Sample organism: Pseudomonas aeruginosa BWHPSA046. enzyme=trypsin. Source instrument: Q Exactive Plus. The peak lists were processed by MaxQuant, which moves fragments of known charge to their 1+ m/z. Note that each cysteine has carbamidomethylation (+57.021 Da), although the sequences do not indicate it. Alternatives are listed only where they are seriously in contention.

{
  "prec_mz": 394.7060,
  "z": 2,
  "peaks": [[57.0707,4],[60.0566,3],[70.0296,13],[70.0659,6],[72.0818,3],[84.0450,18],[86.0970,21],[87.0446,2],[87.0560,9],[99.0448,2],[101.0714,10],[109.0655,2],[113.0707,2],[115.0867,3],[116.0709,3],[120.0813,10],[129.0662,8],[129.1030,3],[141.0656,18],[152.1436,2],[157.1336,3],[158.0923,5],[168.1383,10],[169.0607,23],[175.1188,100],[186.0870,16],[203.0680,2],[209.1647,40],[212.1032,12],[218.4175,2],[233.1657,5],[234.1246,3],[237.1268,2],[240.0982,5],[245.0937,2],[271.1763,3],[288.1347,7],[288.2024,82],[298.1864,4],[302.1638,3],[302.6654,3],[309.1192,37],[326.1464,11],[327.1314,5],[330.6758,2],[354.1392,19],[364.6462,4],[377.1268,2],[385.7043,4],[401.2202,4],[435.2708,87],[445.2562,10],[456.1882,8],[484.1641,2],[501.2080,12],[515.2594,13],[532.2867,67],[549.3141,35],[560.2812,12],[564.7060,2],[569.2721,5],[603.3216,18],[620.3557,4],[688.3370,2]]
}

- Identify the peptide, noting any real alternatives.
  [-17.0265]-QGANFLR
Estimated confidence: 98%

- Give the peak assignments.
  175.12 [y1]; 288.20 [y2]; 435.27 [y3]; 549.31 [y4]; 620.36 [y5]; 169.06 [b2]; 240.10 [b3]; 354.14 [b4]; 501.21 [b5]; 158.09 [y1-17]; 271.18 [y2-17]; 532.29 [y4-17]; 603.32 [y5-17]; 302.16 [y5-17^2]; 330.68 [y6-17^2]; 84.05 [a1]; 141.07 [a2]; 212.10 [a3]; 326.15 [a4]; 385.70 [precursor-18^2]; 129.07 [internal GA]; 186.09 [internal AN]; 86.10 [immonium L/I]; 87.06 [immonium N]; 101.07 [immonium Q]; 120.08 [immonium F]

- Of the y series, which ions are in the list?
  y1, y2, y3, y4 and y5.

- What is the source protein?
  Elongation factor G 1 (fusA, Q9HWD2), residues 147 to 153.

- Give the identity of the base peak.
  mz=175.1188; ion=y1; description=the last residue (R), charge 1+